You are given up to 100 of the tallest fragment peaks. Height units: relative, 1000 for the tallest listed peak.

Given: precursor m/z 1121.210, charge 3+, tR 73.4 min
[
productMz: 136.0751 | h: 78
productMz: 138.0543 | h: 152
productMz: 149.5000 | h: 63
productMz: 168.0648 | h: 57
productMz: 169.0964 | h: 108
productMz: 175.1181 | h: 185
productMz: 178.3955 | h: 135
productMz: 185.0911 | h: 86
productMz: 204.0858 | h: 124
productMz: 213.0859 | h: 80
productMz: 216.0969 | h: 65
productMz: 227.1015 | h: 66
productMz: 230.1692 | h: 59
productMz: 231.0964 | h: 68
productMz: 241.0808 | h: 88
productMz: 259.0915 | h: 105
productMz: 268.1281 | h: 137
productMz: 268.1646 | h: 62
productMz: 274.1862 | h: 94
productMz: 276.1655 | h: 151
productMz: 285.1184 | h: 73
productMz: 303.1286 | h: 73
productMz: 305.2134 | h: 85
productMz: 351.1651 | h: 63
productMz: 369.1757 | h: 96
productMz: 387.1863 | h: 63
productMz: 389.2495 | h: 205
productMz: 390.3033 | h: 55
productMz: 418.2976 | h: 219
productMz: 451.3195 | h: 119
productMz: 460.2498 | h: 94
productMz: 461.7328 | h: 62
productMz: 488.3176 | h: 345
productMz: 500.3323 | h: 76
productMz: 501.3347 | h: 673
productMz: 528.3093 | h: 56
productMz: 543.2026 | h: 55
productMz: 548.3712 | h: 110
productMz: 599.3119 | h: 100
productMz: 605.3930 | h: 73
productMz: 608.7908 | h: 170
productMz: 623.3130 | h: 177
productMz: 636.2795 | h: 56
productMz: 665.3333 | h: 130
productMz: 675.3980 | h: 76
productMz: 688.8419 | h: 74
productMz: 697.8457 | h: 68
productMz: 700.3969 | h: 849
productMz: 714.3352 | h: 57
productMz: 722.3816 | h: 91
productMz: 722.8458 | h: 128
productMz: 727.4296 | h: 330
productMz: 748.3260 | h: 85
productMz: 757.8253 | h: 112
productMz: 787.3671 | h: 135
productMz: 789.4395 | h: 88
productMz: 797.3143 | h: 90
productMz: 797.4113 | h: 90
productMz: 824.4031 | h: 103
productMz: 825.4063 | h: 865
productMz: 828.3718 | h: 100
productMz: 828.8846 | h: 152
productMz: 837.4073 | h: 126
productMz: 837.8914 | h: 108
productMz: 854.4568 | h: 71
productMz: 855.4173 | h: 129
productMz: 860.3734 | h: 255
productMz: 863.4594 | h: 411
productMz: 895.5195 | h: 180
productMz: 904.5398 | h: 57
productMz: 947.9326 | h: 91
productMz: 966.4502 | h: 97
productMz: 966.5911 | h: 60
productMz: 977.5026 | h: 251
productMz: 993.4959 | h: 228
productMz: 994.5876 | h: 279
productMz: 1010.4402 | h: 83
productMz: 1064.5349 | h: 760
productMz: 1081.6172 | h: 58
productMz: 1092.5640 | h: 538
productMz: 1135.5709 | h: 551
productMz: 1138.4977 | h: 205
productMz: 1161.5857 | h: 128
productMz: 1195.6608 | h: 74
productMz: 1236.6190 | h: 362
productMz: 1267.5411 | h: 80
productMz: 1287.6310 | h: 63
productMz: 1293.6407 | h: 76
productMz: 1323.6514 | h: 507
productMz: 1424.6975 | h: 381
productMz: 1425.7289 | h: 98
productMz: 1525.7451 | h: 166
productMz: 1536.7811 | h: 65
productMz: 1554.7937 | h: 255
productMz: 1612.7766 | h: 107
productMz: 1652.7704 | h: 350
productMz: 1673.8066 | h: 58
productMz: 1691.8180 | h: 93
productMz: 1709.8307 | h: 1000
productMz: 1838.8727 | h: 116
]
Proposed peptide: (tmtpro)-IT(ph)PEPAVSNTEEPSTTSTASNYPDVLTR
Reliability: 0.99
Modified residues: a TMTpro tag on the N-terminus and phosphorylation on T2; Molecular formula: C134[13C]7H227N34[15N]2O56P; Bonds covered: 22 of 27; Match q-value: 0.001; Source protein: Nuclear pore complex protein Nup153 (NUP153, P49790); Protein's organism: Homo sapiens; Neutral mass: 3360.608 Da; Residues the ladder does not order: P3-E4, P5-A6, S8-N9, T10-E11, P23-D24
Ion assignments: y16 1709.8307, b4 825.4063, y6 700.3969, y9 1064.5349, b2-H3PO4 501.3347, y10 1135.5709, b7 1092.5640, y12 1323.6514, y7 863.4594, y13 1424.6975, y11 1236.6190, b12 1652.7704, y4 488.3176, b4-H3PO4 727.4296, b7-H3PO4 994.5876, b12-H3PO4 1554.7937, y8 977.5026, b6 993.4959, b1 418.2976, y3 389.2495, y1 175.1181, b6-H3PO4 895.5195, y14 1525.7451, y2 276.1655, y16++ 855.4173, b8-H2O 1161.5857, y17 1838.8727, int. PA 169.0964, y15 1612.7766, int. EE 259.0915, b2 599.3119, y16-H2O 1691.8180, a4 797.4113, int. EE-H2O 241.0808, int. PS 185.0911, cleaved tag 305.2134, int. PD 213.0859, Imm-Y 136.0751, b9 1293.6407, b9-H3PO4 1195.6608, int. SNT 303.1286, int. SNT-H2O 285.1184, int. TE 231.0964, int. PE 227.1015, int. NT 216.0969, int. PSTT 387.1863, int. PAV 268.1646, b8-H3PO4 1081.6172, a1 390.3033

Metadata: Organism(s): Homo sapiens. Sample details: extract: phosphopeptide enrichment (Fe-NTA). Digestion enzyme: trypsin. The measurements used Orbitrap Fusion Lumos as the mass spectrometer and HCD for fragmentation.